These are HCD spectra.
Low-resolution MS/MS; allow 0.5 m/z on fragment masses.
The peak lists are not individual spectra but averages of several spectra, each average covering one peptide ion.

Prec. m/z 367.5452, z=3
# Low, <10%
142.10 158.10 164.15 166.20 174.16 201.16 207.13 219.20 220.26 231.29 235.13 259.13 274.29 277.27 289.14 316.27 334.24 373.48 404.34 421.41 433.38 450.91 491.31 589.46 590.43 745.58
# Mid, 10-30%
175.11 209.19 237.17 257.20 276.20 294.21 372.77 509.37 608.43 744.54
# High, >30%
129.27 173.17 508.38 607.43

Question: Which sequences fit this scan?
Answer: SLGVHVSFVR (prob. 99%)

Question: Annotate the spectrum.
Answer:
mz,ion
173.17,a2
175.11,y1
201.16,b2
257.20,y2-NH3
274.29,y2
276.20,y7-H2O 3+ or y7-NH3 3+
372.77,y6 2+
404.34,y3-NH3
421.41,y3
450.91,y8 2+
491.31,y4-NH3
508.38,y4
509.37,y4 iso1
589.46,y5-H2O
607.43,y5
608.43,y5 iso1
744.54,y6
745.58,y6 iso1

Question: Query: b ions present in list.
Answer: b2.